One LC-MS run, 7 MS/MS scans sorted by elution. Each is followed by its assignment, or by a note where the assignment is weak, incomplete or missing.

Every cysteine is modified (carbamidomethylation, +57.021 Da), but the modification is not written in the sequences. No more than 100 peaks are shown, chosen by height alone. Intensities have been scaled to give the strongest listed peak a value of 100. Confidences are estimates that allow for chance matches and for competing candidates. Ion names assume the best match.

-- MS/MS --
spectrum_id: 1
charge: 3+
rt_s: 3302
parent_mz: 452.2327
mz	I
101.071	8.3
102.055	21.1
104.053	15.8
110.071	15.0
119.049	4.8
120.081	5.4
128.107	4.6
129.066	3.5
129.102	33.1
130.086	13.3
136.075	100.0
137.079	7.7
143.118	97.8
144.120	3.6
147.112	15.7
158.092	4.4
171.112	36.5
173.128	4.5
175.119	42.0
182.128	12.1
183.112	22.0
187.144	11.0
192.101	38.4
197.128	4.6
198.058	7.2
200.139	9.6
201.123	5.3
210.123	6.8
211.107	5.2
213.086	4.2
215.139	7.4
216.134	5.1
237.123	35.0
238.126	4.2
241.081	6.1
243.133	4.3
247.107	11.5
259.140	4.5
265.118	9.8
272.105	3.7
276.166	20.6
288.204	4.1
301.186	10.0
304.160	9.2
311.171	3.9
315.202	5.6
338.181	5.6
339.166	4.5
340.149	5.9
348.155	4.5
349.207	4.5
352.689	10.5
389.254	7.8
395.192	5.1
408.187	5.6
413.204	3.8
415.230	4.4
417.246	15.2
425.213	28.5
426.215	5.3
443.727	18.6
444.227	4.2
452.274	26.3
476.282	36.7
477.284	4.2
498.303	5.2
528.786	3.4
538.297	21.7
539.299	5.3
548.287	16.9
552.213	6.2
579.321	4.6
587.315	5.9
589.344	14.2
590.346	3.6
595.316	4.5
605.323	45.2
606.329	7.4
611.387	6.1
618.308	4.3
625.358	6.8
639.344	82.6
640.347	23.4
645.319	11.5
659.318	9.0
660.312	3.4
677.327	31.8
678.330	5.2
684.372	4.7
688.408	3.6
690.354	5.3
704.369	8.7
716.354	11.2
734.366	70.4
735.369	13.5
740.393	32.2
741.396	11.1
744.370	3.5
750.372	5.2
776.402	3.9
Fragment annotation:
* 175.119 = y1 +R
* 276.166 = y2 +T
* 389.254 = y3 +L
* 311.171 = y5++ +TM
* 750.372 = y6 +E
* 605.323 = b5
* 734.366 = b6 +E
* 158.092 = y1-NH3
* 259.140 = y2-NH3
* 716.354 = b6-H2O
* 101.071 = Q immonium
* 102.055 = E immonium
* 104.053 = M immonium
* 120.081 = F immonium
* 606.329 = b5 isotope
* 735.369 = b6 isotope
First choice: VVQMFETMLTR - leaning, 80%; alternatively something else - doubtful, 20%

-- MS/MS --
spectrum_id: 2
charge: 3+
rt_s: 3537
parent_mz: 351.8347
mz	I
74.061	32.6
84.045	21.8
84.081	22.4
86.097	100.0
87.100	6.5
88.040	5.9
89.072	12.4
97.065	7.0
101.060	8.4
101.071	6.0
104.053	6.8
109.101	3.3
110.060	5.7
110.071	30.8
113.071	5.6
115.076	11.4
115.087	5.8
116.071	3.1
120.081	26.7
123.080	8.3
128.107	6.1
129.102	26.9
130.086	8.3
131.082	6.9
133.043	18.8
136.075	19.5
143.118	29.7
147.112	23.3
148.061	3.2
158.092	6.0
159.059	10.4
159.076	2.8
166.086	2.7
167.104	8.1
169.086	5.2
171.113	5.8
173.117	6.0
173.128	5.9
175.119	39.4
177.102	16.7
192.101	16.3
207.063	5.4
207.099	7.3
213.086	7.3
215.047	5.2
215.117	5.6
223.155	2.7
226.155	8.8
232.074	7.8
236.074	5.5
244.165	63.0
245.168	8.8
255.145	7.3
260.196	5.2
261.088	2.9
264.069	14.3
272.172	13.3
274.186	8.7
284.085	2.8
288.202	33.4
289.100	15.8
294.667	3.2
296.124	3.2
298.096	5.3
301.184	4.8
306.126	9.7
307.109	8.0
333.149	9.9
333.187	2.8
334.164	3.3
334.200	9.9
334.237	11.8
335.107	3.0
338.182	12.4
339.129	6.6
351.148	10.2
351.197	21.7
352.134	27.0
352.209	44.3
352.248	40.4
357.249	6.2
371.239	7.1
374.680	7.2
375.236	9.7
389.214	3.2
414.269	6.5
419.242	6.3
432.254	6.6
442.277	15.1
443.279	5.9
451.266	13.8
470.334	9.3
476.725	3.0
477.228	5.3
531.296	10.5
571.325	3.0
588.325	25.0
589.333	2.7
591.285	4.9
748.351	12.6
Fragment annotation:
* 175.119 = y1 +R
* 338.182 = y2 +Y
* 451.266 = y3 +L
* 588.325 = y4 +H
* 294.667 = y4++
* 748.351 = y5 +C
* 374.680 = y5++
* 476.725 = y7++ +GF
* 159.076 = b2 +TG
* 158.092 = y1-NH3
* 74.061 = a1
* 131.082 = a2
* 86.097 = L/I immonium
* 110.071 = H immonium
* 120.081 = F immonium
* 133.043 = C(cam) immonium
* 136.075 = Y immonium
* 87.100 = L/I immonium isotope
* 589.333 = y4 isotope
First choice: TGFCHLYR - confident, 99%
Molecular formula: C47H68N14O12S
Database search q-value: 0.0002
Source protein: Dipeptidyl peptidase 9 (Dpp9, Q8BVG4)
Location: 448-455

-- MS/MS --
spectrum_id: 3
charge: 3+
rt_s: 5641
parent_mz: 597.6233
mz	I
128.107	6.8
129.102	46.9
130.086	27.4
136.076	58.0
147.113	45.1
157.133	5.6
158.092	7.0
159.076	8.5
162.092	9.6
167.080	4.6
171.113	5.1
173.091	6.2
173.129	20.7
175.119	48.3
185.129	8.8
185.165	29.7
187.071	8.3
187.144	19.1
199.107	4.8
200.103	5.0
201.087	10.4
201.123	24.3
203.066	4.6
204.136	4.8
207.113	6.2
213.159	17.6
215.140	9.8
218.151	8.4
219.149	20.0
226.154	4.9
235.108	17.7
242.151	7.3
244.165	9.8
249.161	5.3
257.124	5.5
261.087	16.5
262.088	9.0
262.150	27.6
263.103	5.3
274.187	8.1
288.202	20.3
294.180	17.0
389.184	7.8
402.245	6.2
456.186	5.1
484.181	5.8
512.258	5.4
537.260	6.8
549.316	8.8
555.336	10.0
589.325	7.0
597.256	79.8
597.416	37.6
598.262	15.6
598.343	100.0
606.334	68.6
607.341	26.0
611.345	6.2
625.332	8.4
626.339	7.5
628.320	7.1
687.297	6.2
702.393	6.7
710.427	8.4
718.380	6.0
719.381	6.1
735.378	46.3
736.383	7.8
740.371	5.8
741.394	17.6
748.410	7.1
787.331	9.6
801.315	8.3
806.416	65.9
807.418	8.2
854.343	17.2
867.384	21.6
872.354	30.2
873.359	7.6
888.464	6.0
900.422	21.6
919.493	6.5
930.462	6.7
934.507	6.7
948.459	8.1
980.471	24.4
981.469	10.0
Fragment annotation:
* 175.119 = y1 +R
* 274.187 = y2 +V
* 402.245 = y3 +Q
* 549.316 = y4 +F
* 606.334 = y5 +G
* 735.378 = y6 +E
* 806.416 = y7 +A
* 919.493 = y8 +L
* 200.103 = b2 +AQ
* 257.124 = b3 +G
* 801.315 = b9
* 872.354 = b10 +A
* 158.092 = y1-NH3
* 484.181 = b5-NH3
* 854.343 = b10-H2O
* 242.151 = internal GAL
* 607.341 = y5 isotope
* 736.383 = y6 isotope
* 807.418 = y7 isotope
* 873.359 = b10 isotope
First choice: AQGM[Oxidation]PEGGGALAEGFQVR - confident, 99%
Molecular formula: C75H119N23O26S
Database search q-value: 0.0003
Source protein: Mitofusin-2 (Mfn2, Q80U63)
Location: 317-334

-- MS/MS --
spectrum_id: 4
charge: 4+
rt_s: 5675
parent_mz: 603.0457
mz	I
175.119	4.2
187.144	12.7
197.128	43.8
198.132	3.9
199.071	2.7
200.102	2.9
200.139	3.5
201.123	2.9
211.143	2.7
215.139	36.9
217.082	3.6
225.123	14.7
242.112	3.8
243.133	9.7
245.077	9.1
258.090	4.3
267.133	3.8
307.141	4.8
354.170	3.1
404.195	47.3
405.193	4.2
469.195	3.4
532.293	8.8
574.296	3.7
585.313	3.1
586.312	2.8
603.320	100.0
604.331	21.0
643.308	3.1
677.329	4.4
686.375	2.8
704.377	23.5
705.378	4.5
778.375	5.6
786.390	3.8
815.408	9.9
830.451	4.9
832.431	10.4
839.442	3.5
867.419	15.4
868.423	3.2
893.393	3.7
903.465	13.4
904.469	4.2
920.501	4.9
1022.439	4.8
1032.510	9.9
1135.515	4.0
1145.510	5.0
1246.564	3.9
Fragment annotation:
* 307.141 = y2 +CK
* 404.195 = y3 +P
* 532.293 = y4 +K
* 704.377 = y6 +TA
* 832.431 = y7 +Q
* 903.465 = y8 +A
* 1032.510 = y9 +E
* 243.133 = b2 +EL
* 815.408 = y7-NH3
* 225.123 = b2-H2O
* 354.170 = b3-H2O
* 469.195 = b4-H2O
* 867.419 = b7-H2O
* 1145.510 = b9-H2O
* 1246.564 = b10-H2O
* 215.139 = a2
* 199.071 = internal DT-H2O
* 200.102 = internal AQ
* 200.139 = internal AK
* 217.082 = internal DT
* 245.077 = internal ED
* 258.090 = internal PC
* 705.378 = y6 isotope
* 868.423 = b7-H2O isotope
* 904.469 = y8 isotope
First choice: ELEDLREYDTLEAQTAKPCK - fairly confident, 90%
Molecular formula: C102H165N27O38S
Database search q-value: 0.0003
Source protein: Ceramide synthase 1 (Cers1, P27545)
Location: 316-335

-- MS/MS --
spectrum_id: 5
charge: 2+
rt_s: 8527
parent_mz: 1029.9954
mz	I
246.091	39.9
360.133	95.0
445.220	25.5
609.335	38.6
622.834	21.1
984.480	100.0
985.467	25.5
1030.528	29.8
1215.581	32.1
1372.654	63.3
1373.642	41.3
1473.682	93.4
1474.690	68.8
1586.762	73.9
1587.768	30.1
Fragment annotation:
* 609.335 = y5
* 984.480 = y8 +PYD
* 1372.654 = y12
* 1473.682 = y13 +T
* 1586.762 = y14 +L
* 246.091 = b2 +MN
* 360.133 = b3 +N
* 1474.690 = y13 isotope
* 1587.768 = y14 isotope
First choice: MNNILTSATEPYDLSFSR - fairly confident, 90%
Molecular formula: C89H139N23O31S
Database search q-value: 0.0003
Source protein: Protein shisa-6 (Shisa6, Q3UH99)
Location: 296-313

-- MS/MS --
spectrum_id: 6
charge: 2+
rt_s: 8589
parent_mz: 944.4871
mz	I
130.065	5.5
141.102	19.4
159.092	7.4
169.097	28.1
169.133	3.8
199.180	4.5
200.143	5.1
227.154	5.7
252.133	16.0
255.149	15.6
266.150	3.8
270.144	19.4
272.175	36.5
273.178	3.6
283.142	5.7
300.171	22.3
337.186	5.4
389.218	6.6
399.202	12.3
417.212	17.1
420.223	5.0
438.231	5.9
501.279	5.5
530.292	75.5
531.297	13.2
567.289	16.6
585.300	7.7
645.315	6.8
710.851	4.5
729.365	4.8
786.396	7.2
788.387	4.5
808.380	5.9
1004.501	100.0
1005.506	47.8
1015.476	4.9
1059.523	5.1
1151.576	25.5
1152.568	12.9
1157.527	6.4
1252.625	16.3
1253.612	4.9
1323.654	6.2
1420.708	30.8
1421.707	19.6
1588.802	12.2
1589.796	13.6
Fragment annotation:
* 530.292 = y6
* 645.315 = y7 +D
* 808.380 = y8 +Y
* 1004.501 = y10 +PV
* 1151.576 = y11 +F
* 1252.625 = y12 +T
* 1323.654 = y13 +A
* 1420.708 = y14 +P
* 710.851 = y14++
* 1588.802 = y16 +PA
* 300.171 = b2 +WL
* 567.289 = y11-H2O++
* 786.396 = y16-NH3++
* 272.175 = a2
* 141.102 = internal PA-CO
* 169.097 = internal PA
* 252.133 = internal PAT-H2O
* 266.150 = internal PAP
* 270.144 = internal PAT
* 337.186 = internal PAPA
* 417.212 = internal PATF
* 438.231 = internal PAPAT
* 585.300 = internal PAPATF
* 159.092 = W immonium
* 273.178 = a2 isotope
* 531.297 = y6 isotope
* 1005.506 = y10 isotope
* 1421.707 = y14 isotope
* 1589.796 = y16 isotope
First choice: WLPAPATFPVYDPASGAK - confident, 99%
Molecular formula: C91H130N20O24
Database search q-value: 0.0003
Source protein: Succinate-semialdehyde dehydrogenase, mitochondrial (Aldh5a1, Q8BWF0)
Location: 57-74

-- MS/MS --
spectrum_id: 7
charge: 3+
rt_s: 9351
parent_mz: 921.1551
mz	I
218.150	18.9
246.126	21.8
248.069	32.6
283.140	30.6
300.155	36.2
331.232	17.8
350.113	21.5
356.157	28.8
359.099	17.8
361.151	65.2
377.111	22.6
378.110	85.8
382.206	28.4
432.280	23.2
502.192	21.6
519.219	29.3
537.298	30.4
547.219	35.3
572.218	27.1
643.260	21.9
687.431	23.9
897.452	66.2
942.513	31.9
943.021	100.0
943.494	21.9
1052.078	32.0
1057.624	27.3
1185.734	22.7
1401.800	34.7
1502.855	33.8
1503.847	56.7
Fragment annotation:
* 218.150 = y2 +AK
* 331.232 = y3 +L
* 432.280 = y4 +T
* 687.431 = y7 +AAL
* 1057.624 = y10 +EIQ
* 1185.734 = y11 +K
* 1401.800 = y13 +SE
* 1502.855 = y14 +T
* 942.513 = y18++
* 300.155 = b3 +LGE
* 547.219 = b5 +SC
* 519.219 = a5
* 283.140 = internal PAN
* 359.099 = internal ESC-H2O
* 361.151 = internal SCI
* 377.111 = internal ESC
* 382.206 = internal PANV
* 1503.847 = y14 isotope
First choice: LGESCIFAPANVTSEKEIQAALTLAK - fairly confident, 90%
Molecular formula: C121H201N31O40S
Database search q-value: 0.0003
Source protein: 3-hydroxyacyl-CoA dehydrogenase type-2 (Hsd17b10, O08756)
Location: 54-79

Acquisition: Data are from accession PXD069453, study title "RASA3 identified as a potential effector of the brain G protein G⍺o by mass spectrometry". The analysed material came from Mus musculus. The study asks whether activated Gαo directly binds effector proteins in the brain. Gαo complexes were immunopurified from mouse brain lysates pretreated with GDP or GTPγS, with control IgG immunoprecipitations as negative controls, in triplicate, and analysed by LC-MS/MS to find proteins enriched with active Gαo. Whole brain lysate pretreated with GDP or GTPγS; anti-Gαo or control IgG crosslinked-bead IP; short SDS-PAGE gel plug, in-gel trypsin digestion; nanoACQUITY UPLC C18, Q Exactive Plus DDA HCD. Sample conditions: material: whole brain lysate immunoprecipitate; treatment: anti-Gαo IP, GDP; dose: 100 µM nucleotide; extract: gel plug in-gel tryptic digest. Proteins were digested with trypsin. Acquisition instrument: Q Exactive Plus.